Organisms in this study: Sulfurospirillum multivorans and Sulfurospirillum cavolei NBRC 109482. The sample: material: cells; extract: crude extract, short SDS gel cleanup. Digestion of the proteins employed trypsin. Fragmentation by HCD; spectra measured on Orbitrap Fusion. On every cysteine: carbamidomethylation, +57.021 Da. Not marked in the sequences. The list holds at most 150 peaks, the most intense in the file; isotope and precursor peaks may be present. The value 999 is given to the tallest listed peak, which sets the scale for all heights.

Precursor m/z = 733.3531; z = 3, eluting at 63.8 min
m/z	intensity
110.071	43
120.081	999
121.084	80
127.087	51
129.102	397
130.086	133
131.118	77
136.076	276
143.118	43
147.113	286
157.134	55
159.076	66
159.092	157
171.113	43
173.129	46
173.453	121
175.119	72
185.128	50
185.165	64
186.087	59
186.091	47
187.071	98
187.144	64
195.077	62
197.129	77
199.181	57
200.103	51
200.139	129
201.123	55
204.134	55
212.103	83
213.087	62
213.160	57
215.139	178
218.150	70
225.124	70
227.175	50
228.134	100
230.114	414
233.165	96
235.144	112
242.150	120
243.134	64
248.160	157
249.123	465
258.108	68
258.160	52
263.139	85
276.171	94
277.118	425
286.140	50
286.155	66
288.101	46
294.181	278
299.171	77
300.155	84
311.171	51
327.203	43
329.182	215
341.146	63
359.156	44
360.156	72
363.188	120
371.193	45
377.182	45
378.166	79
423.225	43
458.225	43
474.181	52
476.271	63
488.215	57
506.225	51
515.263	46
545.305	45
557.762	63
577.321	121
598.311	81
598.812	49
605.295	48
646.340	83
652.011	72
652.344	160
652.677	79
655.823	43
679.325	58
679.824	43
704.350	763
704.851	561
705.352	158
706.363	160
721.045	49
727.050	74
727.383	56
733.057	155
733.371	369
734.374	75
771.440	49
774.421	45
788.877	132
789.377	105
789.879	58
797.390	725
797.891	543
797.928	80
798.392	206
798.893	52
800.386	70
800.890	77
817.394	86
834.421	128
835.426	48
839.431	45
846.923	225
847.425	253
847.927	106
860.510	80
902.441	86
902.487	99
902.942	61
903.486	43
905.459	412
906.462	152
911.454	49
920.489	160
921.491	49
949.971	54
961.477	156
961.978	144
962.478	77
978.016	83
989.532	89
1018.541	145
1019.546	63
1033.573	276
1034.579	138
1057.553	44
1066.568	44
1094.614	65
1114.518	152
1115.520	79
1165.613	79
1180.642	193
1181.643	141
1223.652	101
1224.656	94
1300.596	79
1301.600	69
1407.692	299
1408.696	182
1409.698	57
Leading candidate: FETQVWPDEARPTAFEFK
ID confidence: 0.90
PTMs: none; Calculated monoisotopic mass: 2197.0480 Da; Cleavages seen: 12 of 17; Order not fixed by the main ion series: F1-E2, A10-R11, P12-F15
Peak annotations:
120.081: Imm-F
704.350: y12(2+)
797.390: y13(2+)
704.851: y12(2+) 13C
797.891: y13(2+) 13C
249.123: a2
277.118: b2
230.114: internal-TQ
129.102: y1-H2O
1407.692: y12
147.113: y1
294.181: y2
847.425: y14(2+) 13C
846.923: y14(2+)
329.182: internal-TQV
798.392: y13(2+) 13C2
1408.696: y12 13C
705.352: y12(2+) 13C2
159.092: Imm-W
961.477: y16(2+)
961.978: y16(2+) 13C
130.086: y1-NH3
788.877: y13-NH3(2+)
200.139: internal-QV-CO
847.927: y14(2+) 13C2
789.377: y13-NH3(2+) 13C
228.134: internal-QV
276.171: y2-H2O
902.441: y15-NH3(2+)
212.103: internal-TQ-H2O
598.311: y10(2+)
121.084: Imm-F 13C
378.166: b3
962.478: y16(2+) 13C2
360.156: b3-H2O
286.155: internal-VW
341.146: internal-ETQ-H2O
213.087: internal-PD
902.942: y15-NH3(2+) 13C
789.879: y13-NH3(2+) 13C2
488.215: b4-H2O
1409.698: y12 13C2
258.160: internal-VW-CO
798.893: y13(2+) 13C3
311.171: internal-TQV-H2O
506.225: b4
598.812: y10(2+) 13C
605.295: b5
515.263: internal-TQVW
839.431: y7
1066.568: y9
359.156: internal-ETQ
423.225: y3
458.225: internal-ETQV
655.823: y11(2+)
Likely interfering peptide: VYFKPTPSIFIAQETIDTK, charge 3, m/z 733.40; its peaks: y2 248.160, b2 263.139, y3 363.188, y4 476.271, y5 577.321, y6 706.363, y7 834.421, y8 905.459, b8 920.489, y9 1018.541, b9 1033.573, y10 1165.613, b10 1180.642